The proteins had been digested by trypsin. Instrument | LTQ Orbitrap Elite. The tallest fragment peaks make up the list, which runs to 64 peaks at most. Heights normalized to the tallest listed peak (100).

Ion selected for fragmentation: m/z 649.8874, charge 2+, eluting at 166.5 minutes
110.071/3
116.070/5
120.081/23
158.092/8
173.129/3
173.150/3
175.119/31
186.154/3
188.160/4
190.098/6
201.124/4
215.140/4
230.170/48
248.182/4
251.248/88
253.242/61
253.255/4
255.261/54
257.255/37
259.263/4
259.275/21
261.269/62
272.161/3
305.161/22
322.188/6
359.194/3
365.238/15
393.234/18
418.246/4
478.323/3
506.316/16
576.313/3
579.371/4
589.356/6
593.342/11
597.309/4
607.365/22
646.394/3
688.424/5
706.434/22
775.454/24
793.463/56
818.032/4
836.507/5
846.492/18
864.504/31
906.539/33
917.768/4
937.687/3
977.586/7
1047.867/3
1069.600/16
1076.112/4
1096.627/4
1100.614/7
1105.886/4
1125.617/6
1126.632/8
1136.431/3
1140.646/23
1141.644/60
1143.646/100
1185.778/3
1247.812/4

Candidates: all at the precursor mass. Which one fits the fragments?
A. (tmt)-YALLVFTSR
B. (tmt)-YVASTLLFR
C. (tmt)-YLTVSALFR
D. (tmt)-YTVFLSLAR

The answer is (tmt)-YLTVSALFR, option C. Matched b and y fragment ions: 3 for A, 6 for B, 11 for C and 5 for D.

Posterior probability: 99%
Assigned peaks: b5+ at 793.463, cleaved tag at 230.170, y8+ at 906.539, y1+ at 175.119, b6+ at 864.504, b5-H2O+ at 775.454, Imm-F at 120.081, b3+ at 607.365, y2-NH3+ at 305.161, b4+ at 706.434, b6-H2O+ at 846.492, b1+ at 393.234, b2+ at 506.316, a1+ at 365.238, y5+ at 593.342, y1-NH3+ at 158.092, b7+ at 977.586, y2+ at 322.188, b3-H2O+ at 589.356, b4-H2O+ at 688.424, a6+ at 836.507, y3-NH3+ at 418.246, a3+ at 579.371, y5-NH3+ at 576.313, internal TVSA at 359.194, a2+ at 478.323, internal SAL at 272.161